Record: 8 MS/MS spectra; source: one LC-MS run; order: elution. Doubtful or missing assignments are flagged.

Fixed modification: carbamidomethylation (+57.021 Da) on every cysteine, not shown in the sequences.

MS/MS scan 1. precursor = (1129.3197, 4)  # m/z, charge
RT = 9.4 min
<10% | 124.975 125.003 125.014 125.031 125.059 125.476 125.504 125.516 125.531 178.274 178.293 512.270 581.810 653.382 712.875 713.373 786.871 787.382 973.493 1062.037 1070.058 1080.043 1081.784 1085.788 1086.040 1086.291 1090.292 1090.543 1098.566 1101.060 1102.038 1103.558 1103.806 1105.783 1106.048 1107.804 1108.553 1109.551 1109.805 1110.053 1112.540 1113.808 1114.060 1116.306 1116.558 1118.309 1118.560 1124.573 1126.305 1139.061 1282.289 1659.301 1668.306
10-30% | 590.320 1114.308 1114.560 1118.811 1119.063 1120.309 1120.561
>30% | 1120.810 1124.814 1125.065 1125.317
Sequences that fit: {"YRRPFRPRPPQQPTTEGGDGETKPSQGPTDGSRPEPQRPR isolated at M+1": "about even"}
Identified fragments:
581.810  y10-17(2+)
590.320  y10(2+)
653.382  y5
1102.038  y20-17(2+)
1110.053  b19-18(2+)
1119.063  b19(2+)
1124.573  precursor-18(4+)
1124.814  precursor-17(4+)
1125.065  precursor-17(4+) iso1
1125.317  precursor-17(4+) iso2
1139.061  y21(2+)
1659.301  b30-17(2+)

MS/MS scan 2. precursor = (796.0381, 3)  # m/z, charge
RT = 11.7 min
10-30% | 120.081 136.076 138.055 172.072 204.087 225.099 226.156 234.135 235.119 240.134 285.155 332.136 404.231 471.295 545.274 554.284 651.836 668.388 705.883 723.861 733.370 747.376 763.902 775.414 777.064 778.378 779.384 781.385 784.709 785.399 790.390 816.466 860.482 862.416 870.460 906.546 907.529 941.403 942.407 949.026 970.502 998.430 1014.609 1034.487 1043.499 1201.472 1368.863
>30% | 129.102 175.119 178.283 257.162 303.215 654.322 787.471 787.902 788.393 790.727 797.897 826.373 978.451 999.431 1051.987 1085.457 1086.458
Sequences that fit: {"GGGLFGSRKPAASDSGN[Deamidated]GDTYQSR": "highly likely"}
Mods: deamidation on N17
Share of listed intensity explained: 27%
Protein: ATP-dependent RNA helicase DDX4 (Ddx4, Q61496)
Location: 153-176
Identified fragments:
120.081  F immonium
136.076  Y immonium
172.072  b3
175.119  y1
257.162  a4
285.155  b4
654.322  y5
826.373  y7
860.482  b9
941.403  y8
942.407  y8 iso1
998.430  y9
1085.457  y10
1086.458  y10 iso1

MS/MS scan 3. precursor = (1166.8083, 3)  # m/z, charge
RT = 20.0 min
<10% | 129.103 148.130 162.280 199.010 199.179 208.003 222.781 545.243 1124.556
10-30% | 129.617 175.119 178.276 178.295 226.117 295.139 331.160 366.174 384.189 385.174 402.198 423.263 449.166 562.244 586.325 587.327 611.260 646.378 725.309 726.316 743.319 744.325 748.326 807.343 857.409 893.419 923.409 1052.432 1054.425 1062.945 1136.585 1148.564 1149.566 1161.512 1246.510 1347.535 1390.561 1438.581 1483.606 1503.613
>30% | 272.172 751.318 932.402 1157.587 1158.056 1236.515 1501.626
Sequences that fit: {"AATSAMWACQHCTFMN[Deamidated]QPGTGHCEMCSLPR": "about even", "AATSAMWACQHCTFMNQ[Deamidated]PGTGHCEMCSLPR": "less likely", "AATSAMWACQ[Deamidated]HCTFMNQPGTGHCEMCSLPR": "less likely"}
Protein: Nuclear protein localization protein 4 homolog (Nploc4, P60670)
Location: 578-607
Identified fragments for the first candidate:
175.119  y1
226.117  b3-18
272.172  y2
331.160  b4
384.189  b5-18
402.198  b5
751.318  y13(2+)
1052.432  y8
1246.510  y10
1390.561  y23(2+)
1501.626  y13

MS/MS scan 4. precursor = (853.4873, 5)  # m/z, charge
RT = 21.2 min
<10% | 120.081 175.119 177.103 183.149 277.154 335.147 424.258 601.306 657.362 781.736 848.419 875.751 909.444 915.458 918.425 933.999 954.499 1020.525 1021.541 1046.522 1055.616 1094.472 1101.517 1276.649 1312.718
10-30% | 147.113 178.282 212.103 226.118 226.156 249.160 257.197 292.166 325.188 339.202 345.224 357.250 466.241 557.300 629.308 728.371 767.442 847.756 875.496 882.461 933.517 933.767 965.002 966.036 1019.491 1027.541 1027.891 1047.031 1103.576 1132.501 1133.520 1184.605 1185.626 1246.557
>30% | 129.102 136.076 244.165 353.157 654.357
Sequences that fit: {"IYKKPNLVVKPLQLQVETNKPQLSLSVANHDIPPDAVR isolated at M+1": "about even"}
Identified fragments:
136.076  Y immonium
175.119  y1
249.160  a2
277.154  b2
325.188  int. PNL
339.202  int. PLQ
345.224  y3
557.300  y5
654.357  y6
767.442  y7
882.461  y8
965.002  y18(2+)

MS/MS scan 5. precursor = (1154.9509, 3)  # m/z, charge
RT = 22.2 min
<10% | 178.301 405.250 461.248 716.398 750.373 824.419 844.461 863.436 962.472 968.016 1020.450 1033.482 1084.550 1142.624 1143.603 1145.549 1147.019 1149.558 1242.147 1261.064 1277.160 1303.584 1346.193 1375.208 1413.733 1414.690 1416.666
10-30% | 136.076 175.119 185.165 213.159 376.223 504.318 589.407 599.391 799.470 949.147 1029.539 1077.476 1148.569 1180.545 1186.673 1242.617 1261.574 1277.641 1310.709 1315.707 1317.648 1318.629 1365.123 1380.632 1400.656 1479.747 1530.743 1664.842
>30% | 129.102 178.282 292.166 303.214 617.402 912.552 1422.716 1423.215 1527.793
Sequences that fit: {"VLYKLPGHAGSIN[Deamidated]EVAFHPDEPIILSASSDKR isolated at M+1": "about even", "VLYKLPGHAGSINEVAFHPDEPIILSASSDKR isolated at M+2": "less likely"}
The 1 Da shift has two readings: isotope or deamidation.
Protein: U5 small nuclear ribonucleoprotein 40 kDa protein (Snrnp40, Q6PE01)
Location: 320-351
Identified fragments for the first candidate:
136.076  Y immonium
175.119  y1
185.165  a2
213.159  b2
292.166  int. YK
303.214  y2
376.223  b3
405.250  int. LYK
504.318  b4
589.407  a5
599.391  b5-18
617.402  b5
750.373  y7
824.419  y15-17(2+)
968.016  b18(2+)
1029.539  y29(3+)
1186.673  y11
1277.641  y24(2+)
1315.707  y12
1413.733  y13-17
1414.690  y27-17(2+)
1423.215  y27(2+)
1479.747  y28(2+)
1527.793  y14
1664.842  y15

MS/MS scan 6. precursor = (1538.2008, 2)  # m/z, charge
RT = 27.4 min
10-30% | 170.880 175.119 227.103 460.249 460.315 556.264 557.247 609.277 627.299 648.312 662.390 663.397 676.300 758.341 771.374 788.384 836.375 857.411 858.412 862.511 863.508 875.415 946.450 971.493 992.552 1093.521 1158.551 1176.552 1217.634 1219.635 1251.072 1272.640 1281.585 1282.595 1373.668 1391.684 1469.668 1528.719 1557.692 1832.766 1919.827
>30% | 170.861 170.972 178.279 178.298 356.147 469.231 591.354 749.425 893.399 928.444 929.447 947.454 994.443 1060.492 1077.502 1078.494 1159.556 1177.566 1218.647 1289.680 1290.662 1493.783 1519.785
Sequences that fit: {"IGASNMGPVGTGISGSMSGMSTVTGGMGMGLDR isolated at M+2": "highly likely"}
Mods: none
Share of listed intensity explained: 20%
Protein: Myelin expression factor 2 (Myef2, Q8C854)
Location: 438-470
Identified fragments:
175.119  y1
460.249  y4
556.264  b6-18
557.247  b6-17
648.312  y6
836.375  y8
893.399  y9
994.443  y10
1093.521  y11
1176.552  y12-18
1177.566  y12-18 iso1
1281.585  y13
1282.595  b15-17
1469.668  y15

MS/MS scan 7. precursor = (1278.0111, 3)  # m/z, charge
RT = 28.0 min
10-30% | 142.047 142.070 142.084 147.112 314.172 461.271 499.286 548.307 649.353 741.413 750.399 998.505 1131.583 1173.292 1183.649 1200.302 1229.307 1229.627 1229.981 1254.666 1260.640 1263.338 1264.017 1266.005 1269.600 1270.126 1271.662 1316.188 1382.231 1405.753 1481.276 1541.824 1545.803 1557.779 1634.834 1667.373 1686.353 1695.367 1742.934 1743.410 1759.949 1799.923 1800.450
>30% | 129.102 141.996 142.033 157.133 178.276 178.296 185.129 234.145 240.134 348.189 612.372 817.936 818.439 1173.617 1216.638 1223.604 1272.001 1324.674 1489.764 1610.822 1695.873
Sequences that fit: {"ALEKGLEILTDMSRPVQ[Deamidated]LSDRETLLNSATTSLNSK": "more likely than not", "ALEKGLEILTDMSRPVQLSDRETLLN[Deamidated]SATTSLNSK": "less likely", "ALEKGLEILTDMSRPVQLSDRETLLNSATTSLNSK isolated at M+1": "less likely"}
Identified fragments for the first candidate:
129.102  y1-18
147.112  y1
157.133  a2
185.129  b2
234.145  y2
314.172  b3
348.189  y3
461.271  y4
499.286  b5
548.307  y5
612.372  b6
649.353  y6
741.413  b7
750.399  y7
817.936  y15(2+)
818.439  y15(2+) iso1
1173.617  y32(3+)
1183.649  b11
1216.638  y33(3+)
1272.001  precursor-18(3+)
1316.188  y24-18(2+)
1405.753  b25(2+)
1489.764  y27(2+)
1541.824  b28(2+)
1610.822  y29(2+)
1667.373  y30(2+)
1686.353  b31(2+)
1695.873  y31(2+)
1742.934  b32(2+)
1759.949  y32(2+)
1799.923  b33(2+)

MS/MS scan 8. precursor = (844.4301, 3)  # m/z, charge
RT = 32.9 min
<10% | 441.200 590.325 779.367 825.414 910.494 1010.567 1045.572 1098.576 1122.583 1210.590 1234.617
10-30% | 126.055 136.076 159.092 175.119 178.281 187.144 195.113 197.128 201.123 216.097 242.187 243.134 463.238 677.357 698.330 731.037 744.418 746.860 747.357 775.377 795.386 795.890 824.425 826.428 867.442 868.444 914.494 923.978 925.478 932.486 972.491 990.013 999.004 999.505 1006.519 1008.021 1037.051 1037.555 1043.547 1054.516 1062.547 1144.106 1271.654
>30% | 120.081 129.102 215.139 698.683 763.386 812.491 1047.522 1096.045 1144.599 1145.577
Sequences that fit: {"ELPPPPLELFDLDETFSSEKAR isolated at M+1": "almost certain"}
Mods: none
Share of listed intensity explained: 33%
Protein: Intraflagellar transport protein 52 homolog (Ift52, Q62559)
Location: 346-367
Identified fragments:
120.081  F immonium
175.119  y1
215.139  a2
243.134  b2
463.238  y8(2+)
590.325  y5
677.357  y6
731.037  y19(3+)
763.386  y20(3+)
824.425  y7
925.478  y8
999.004  y17(2+)
999.505  y17(2+) iso1
1047.522  y18(2+)
1054.516  y9
1096.045  y19(2+)

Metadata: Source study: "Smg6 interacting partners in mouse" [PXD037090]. The sample is from Mus musculus. Recorded for this sample: material: chromatoid body from testis; genotype: control (Smg6 floxed, Ngn3-Cre negative); extract: DDX4 immunoprecipitation (chromatoid body isolation). Protease for the digest: trypsin. The measurements used LTQ Orbitrap Elite as the mass spectrometer and HCD for fragmentation.